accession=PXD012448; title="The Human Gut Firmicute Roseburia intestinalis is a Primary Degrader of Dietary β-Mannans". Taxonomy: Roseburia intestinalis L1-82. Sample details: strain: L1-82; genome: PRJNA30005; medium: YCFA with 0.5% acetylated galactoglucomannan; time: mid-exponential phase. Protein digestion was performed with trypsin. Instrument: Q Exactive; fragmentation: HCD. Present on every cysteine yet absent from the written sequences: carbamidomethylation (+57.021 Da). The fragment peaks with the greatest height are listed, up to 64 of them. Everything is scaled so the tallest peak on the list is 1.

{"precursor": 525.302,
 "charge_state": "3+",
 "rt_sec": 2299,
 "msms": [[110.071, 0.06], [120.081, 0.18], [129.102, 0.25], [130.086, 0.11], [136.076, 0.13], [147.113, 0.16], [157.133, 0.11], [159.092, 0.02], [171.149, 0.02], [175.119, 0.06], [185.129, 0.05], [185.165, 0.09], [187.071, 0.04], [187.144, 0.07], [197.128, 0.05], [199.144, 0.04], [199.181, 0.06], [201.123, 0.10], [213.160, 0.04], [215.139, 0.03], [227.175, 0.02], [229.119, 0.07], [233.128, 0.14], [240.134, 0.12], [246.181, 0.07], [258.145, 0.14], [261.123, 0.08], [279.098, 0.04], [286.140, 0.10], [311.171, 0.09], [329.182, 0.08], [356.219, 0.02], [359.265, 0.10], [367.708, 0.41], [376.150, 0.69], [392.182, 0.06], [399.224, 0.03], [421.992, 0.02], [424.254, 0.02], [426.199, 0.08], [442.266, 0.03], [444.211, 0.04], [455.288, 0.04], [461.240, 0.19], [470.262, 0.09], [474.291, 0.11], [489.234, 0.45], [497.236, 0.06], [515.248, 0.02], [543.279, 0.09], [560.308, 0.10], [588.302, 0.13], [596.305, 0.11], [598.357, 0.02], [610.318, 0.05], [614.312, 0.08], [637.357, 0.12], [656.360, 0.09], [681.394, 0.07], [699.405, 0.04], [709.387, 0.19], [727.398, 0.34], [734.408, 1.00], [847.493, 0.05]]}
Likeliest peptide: EKGEVLAIPYDLVK
Match confidence: 99%
Other contenders: none
Modified residues: none
Calculated mass: 1572.8763 Da
Share of listed intensity explained: 78%
Backbone bonds with an ion: 11 of 13
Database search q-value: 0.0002
Protein match: Efflux system component YknX (yknX_2, C7GAC9)
Residues: 361-374
Taxon: Roseburia intestinalis
Precursor neutral mass: 1572.884 Da
Order taken from the database: E1-K2, G3-E4
Labelled peaks: 129.102: y1-H2O; 130.086: y1-NH3; 136.076: immonium Y; 147.113: y1; 157.133: LA-CO internal; 185.129: LA internal; 185.165: VL-CO internal; 187.071: GE internal; 201.123: EV-CO internal; 213.160: VL internal; 229.119: EV internal; 233.128: PY-CO internal; 240.134: b2-H2O; 246.181: y2; 258.145: b2; 261.123: PY internal; 279.098: YD internal; 286.140: GEV internal; 359.265: y3; 367.708: y6++; 376.150: PYD internal; 392.182: YDL internal; 399.224: GEVL internal; 424.254: y7++; 426.199: b4-H2O; 444.211: b4; 474.291: y4; 489.234: IPYD internal; 543.279: b5; 588.302: PYDLV internal; 637.357: y5; 656.360: b6; 699.405: a7; 709.387: b7-H2O; 727.398: b7; 734.408: y6; 847.493: y7